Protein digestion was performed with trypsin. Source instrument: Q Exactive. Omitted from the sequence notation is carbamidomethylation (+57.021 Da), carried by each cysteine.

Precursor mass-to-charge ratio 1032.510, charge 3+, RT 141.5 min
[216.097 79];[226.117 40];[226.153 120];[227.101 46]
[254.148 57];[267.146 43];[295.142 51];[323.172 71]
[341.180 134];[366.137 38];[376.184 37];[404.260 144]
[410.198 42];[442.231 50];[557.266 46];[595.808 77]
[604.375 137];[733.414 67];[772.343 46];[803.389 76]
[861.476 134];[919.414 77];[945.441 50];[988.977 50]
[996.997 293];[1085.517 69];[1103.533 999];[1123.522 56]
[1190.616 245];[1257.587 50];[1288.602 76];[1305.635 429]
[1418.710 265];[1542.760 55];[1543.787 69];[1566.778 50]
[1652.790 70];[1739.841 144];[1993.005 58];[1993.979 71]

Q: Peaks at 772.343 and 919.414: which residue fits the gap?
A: A difference of 147.071 is observed; it matches phenylalanine (F), residue mass 147.068.

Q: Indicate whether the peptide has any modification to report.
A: No modifications to list.

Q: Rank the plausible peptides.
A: KPSENTDFLAPGVSSFIDSNQQESITKR (99%)

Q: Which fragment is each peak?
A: 1103.533: b(10), 1305.635: y(11), 996.997: b(19)++, 1418.710: y(12), 1190.616: y(10), 1739.841: y(15), 404.260: y(3), 604.375: y(5), 861.476: y(7), 341.180: int. PGVS, 226.153: b(2), 216.097: int. NT, 919.414: b(8), 595.808: y(10)++, 1288.602: y(11)-NH3, 1085.517: b(10)-H2O, 733.414: y(6), 1993.005: y(18), 254.148: int. PGV, 1257.587: b(12), 442.231: b(4), 772.343: b(7), 226.117: int. APG, 376.184: int. DFL